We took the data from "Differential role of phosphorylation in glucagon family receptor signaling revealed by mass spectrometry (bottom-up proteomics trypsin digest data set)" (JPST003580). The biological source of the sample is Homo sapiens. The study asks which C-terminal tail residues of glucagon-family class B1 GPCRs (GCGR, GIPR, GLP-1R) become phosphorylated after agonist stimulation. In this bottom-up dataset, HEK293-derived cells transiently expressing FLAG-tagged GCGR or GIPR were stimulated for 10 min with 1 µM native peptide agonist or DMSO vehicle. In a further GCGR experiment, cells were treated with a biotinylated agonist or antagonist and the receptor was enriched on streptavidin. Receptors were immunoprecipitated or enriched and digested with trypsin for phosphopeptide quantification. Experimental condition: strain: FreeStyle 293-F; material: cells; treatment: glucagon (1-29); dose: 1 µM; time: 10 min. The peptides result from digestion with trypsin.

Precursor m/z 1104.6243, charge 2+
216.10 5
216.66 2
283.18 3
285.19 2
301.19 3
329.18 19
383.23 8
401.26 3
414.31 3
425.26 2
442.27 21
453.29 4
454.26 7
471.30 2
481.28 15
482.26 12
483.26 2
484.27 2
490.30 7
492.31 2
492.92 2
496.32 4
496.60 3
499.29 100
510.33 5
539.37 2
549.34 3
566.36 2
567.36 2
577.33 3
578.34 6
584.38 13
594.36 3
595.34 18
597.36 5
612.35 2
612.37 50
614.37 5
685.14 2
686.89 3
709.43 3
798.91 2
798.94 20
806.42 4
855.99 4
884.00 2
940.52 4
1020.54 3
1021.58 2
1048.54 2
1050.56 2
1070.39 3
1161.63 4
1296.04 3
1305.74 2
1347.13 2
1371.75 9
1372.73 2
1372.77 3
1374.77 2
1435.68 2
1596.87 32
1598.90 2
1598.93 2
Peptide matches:
1) [Carbamidomethyl]-SAILGLPQPLLELNDSPVFK, probability 0.70
Observed mass: 2207.234 Da
Interpreted peaks: 499.29 is b5, 612.37 is b6, 1596.87 is y14, 442.27 is b4, 798.94 is y14++, 329.18 is b3, 481.28 is b5-H2O, 584.38 is a6, 1371.75 is y12, 490.30 is y4, 216.10 is b2, 940.52 is y17++, 1161.63 is y10, 806.42 is y7, 301.19 is a3, 594.36 is b6-H2O, 577.33 is y5, 549.34 is PQPLL internal, 709.43 is b7, 884.00 is y16++, 471.30 is a5, 1048.54 is y9